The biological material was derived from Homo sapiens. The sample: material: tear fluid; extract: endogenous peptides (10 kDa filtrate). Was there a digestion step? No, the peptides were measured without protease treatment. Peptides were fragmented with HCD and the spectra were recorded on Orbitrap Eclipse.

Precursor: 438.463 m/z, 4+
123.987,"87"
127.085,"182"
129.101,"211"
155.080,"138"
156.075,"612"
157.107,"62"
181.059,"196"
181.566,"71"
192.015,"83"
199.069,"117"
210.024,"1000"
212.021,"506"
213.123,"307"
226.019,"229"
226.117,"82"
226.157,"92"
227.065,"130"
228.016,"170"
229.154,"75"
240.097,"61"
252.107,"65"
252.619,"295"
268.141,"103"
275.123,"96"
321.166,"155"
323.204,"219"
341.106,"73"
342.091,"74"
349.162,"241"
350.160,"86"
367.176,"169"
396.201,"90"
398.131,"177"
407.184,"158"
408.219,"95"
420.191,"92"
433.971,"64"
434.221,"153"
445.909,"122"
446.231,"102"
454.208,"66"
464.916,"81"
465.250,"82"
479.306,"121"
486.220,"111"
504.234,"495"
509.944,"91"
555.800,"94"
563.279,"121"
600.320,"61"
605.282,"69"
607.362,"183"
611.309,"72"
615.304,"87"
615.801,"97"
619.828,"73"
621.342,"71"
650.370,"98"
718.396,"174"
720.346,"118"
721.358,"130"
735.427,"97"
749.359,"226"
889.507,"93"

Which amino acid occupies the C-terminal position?
It is histidine (H).

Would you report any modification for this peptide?
No reportable modification.

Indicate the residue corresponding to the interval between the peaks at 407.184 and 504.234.
Delta = 97.050; match: proline (P) (residue mass 97.053).

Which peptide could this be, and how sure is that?
  QDDGPQQRPPKPGGHH: secure, 99%

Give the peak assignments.
156.08 (y1), 227.07 (b2-NH3), 252.62 (y5 2+), 341.11 (b3-H2O), 342.09 (b3-NH3), 349.16 (internal PGGH), 350.16 (y3), 398.13 (b4-H2O), 407.18 (y4), 433.97 (precursor-H2O 4+), 445.91 (y12 3+), 454.21 (b8-H2O 2+), 464.92 (y13 3+), 465.25 (y13 3+ isotope), 504.23 (y5), 555.80 (y10 2+), 611.31 (y11-NH3 2+), 615.30 (y6-NH3), 615.80 (b11-NH3 2+), 619.83 (y11 2+), 721.36 (b14-NH3 2+)

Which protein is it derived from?
Proline-rich protein 4 (PRR4, Q16378), residues 65 to 80.

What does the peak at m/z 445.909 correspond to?
The m/z 445.909 peak is y12 3+, meaning the last 12 residues (PQQRPPKPGGHH), charge 3+.